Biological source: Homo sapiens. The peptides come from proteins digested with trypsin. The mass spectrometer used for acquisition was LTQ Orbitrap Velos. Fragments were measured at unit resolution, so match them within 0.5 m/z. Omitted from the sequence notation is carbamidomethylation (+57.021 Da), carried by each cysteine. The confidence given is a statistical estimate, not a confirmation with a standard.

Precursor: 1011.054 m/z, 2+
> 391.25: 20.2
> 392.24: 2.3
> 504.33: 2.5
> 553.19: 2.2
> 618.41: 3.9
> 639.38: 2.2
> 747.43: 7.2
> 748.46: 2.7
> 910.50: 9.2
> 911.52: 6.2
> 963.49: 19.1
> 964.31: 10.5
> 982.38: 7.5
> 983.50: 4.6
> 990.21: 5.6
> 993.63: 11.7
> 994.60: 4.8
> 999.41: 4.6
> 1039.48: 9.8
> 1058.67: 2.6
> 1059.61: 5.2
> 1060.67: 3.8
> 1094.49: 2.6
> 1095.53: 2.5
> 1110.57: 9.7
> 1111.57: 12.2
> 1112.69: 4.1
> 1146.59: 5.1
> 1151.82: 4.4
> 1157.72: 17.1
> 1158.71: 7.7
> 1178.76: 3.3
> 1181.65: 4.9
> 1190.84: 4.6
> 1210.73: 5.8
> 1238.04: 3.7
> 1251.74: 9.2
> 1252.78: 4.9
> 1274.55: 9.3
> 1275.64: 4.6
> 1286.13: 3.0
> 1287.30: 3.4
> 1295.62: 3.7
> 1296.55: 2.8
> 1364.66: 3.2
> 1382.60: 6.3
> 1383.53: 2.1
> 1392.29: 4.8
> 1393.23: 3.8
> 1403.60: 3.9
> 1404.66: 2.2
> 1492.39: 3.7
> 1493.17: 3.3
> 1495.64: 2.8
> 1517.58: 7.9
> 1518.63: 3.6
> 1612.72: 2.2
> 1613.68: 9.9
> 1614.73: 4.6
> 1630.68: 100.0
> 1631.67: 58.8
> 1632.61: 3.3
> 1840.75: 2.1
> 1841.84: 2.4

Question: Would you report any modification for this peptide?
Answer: Yes. Modification entry: a heavy SILAC label on R18.

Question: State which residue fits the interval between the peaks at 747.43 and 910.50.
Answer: The step is 163.07; tyrosine (Y) has residue mass 163.06 and matches it.

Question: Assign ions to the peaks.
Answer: 391.25 -> y3 +PIR(+6.02); 504.33 -> y4 +I; 618.41 -> y5 +N; 747.43 -> y6 +E; 910.50 -> y7 +Y; 1039.48 -> y8 +E; 1110.57 -> y9 +A; 1181.65 -> y10 +A; 1295.62 -> y11 +N; 1382.60 -> y12 +S; 1495.64 -> y13 +I; 639.38 -> b6; 911.52 -> b9 +SNA; 1111.57 -> b11 +AE; 1274.55 -> b12 +Y; 1403.60 -> b13 +E; 1517.58 -> b14 +N; 1630.68 -> b15 +I; 1364.66 -> y12-18; 1094.49 -> b11-17; 1612.72 -> b15-18; 1613.68 -> b15-17; 392.24 -> y3 isotope; 1112.69 -> b11 isotope; 1275.64 -> b12 isotope; 1296.55 -> y11 isotope; 1383.53 -> y12 isotope; 1404.66 -> b13 isotope; 1518.63 -> b14 isotope; 1614.73 -> b15-17 isotope; 1631.67 -> b15 isotope

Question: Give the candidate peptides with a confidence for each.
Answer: GLIEIISNAAEYENIPIR(+6.02) [high]

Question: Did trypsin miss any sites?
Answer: None were missed.

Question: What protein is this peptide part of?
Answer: U5 small nuclear ribonucleoprotein 200 kDa helicase (SNRNP200, O75643), residues 1844 to 1861.

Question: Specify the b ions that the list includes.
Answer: b6, b9, b11, b12, b13, b14 and b15.

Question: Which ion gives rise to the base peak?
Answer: m/z 1630.68, ion b15, the first 15 residues (GLIEIISNAAEYENI), charge 1+.